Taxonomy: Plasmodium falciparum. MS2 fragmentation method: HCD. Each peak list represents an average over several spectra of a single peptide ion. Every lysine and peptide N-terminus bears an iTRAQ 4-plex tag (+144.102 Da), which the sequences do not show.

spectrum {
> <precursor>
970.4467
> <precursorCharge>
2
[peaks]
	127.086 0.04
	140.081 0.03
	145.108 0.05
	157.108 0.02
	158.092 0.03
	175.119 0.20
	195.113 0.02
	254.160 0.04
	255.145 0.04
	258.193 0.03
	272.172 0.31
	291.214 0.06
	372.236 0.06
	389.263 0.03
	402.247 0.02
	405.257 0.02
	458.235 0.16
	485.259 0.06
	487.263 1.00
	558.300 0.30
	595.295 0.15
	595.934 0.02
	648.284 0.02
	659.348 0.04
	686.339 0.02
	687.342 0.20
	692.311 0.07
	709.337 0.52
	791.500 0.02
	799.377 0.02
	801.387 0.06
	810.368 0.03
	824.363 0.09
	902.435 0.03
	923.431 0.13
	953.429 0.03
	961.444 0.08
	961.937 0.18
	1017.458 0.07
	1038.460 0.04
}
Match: LNDAENTDVDNHGEPR
Match confidence: 99%
Could also be: none found
Modifications: only the fixed ones
Monoisotopic mass: 1938.8789 Da
Backbone bonds with an ion: 14 of 15
Order not fixed by the main ion series: G13-E14
Peak identities: y1 = 175.12, y2 = 272.17, y4 = 458.24, y5 = 595.30, y6 = 709.34, y7 = 824.36, y8 = 923.43, y9 = 1038.46, b1 = 258.19, b2 = 372.24, b3 = 487.26, b4 = 558.30, b5 = 687.34, b6 = 801.39, b7 = 902.44, b8 = 1017.46, y1-H2O = 157.11, y1-NH3 = 158.09, y2-H2O = 254.16, y2-NH3 = 255.15, y6-NH3 = 692.31, a5 = 659.35, prec-H2O^2+ = 961.44, prec-NH3^2+ = 961.94, tag ion = 145.11